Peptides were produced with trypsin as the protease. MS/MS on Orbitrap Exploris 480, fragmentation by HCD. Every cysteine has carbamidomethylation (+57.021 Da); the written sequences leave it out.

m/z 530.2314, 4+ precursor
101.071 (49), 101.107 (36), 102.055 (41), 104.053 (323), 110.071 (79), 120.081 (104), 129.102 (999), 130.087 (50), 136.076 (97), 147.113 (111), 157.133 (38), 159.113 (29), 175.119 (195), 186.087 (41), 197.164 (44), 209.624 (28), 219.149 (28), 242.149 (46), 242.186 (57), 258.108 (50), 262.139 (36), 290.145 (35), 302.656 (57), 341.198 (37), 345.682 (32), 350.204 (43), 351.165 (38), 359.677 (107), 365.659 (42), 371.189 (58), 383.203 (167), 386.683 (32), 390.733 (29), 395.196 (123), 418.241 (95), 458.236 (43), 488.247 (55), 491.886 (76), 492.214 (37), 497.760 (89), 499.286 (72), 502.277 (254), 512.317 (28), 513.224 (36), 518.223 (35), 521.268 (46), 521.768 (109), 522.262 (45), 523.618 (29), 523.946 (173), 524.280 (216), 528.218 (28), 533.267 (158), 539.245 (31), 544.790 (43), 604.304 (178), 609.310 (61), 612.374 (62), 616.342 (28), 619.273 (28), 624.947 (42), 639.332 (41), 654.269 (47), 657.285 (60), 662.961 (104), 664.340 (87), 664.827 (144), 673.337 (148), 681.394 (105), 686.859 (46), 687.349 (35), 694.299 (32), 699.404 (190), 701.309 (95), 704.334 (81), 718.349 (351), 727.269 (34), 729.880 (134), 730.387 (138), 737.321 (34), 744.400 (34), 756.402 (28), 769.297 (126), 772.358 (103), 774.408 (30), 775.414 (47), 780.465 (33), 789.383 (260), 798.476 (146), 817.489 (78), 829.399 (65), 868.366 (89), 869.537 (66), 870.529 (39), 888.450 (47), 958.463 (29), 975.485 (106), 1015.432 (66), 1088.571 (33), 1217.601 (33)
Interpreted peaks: y1-H2O = 129.102, immonium M = 104.053, y6 = 769.297, y1 = 147.113, immonium F = 120.081, y16³⁺ = 662.961, immonium Y = 136.076, y7 = 868.366, y8 = 1015.432, y1-NH3 = 130.087, immonium Q = 101.071, y5 = 654.269, y15³⁺ = 624.947, immonium E = 102.055, y2 = 262.139, immonium K = 101.107, y11²⁺ = 694.299, y4 = 539.245
Candidates, best first:
#1 MNNQDKDEKFVDDNYDK	strong, 90%
Mods: none; Chemical formula: C88H132N24O35S; Error: -2.0 ppm; Explained intensity: 27%; Backbone bonds with an ion: 10 of 16; Protein: Trigger factor (tig, A0A414ZV32); Protein positions: 332-348; Observed mass: 2116.896 Da; Order taken from the database: N3-K6, D7-K9, N14-Y15
Probable second peptide in the scan: KLQEISVANADKDR/3 at m/z 529.62, with y1 = 175.119, b2 = 242.186, y2 = 290.145, y3 = 418.241, b4 = 499.286, y4 = 533.267, y5 = 604.304, b5 = 612.374, b6 = 699.404, y6 = 718.349, y7 = 789.383, y8 = 888.450, y9 = 975.485, y10 = 1088.571, y11 = 1217.601